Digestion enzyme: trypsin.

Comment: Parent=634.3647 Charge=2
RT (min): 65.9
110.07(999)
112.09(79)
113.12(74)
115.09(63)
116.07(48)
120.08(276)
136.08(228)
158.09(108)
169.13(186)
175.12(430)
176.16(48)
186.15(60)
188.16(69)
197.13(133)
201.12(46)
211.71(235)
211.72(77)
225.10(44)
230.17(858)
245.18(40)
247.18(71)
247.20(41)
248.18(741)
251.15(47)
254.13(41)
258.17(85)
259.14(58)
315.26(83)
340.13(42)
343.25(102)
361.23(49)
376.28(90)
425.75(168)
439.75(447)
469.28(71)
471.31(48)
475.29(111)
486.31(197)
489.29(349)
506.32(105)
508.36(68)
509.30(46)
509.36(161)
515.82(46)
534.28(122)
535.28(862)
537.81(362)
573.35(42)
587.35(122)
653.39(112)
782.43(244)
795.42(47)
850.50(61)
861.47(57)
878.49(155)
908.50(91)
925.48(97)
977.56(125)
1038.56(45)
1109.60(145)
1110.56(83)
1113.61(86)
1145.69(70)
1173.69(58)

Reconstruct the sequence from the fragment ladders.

Taking the precursor at m/z 634.3647 with its charge of 2+, we get a neutral mass of 1266.715 Da.

With water plus a proton (19.018) as the starting point, the y ladder from the C-terminus reads:
y1 175.12: +156.10 = R
y 486.31: +311.19 = a stretch of undetermined residues
y 925.48: +439.17 = a stretch of undetermined residues
Final y -> MH+: 342.24 = L/I with the terminal +229.16

The b-ion series, read from the N-terminus, with a start of 1.007 (one proton):
b1 343.25: +342.24 = L/I with the terminal +229.16
b2 506.32: +163.07 = Y
b3 653.39: +147.07 = F
b4 782.43: +129.04 = E

That gives [TMT6plex]-LYFE<gap 311.19>R; these steps do not settle the rest. L stands for leucine or isoleucine, which have the same mass.

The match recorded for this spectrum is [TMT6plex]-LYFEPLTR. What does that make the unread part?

The gap of 311.19 is PLT, calculated 311.185.
Whole peptide: calculated 1266.718 Da, measured 1266.715.

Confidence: 0.99
Labelled peaks:
  112.09 imm. R-NH3
  120.08 imm. F
  136.08 imm. Y
  158.09 y1-NH3
  175.12 y1
  230.17 intact tag
  259.14 y2-NH3
  315.26 a1
  343.25 b1
  469.28 y4-NH3
  486.31 y4
  506.32 b2
  653.39 b3
  782.43 b4
  861.47 b5-H2O
  925.48 y7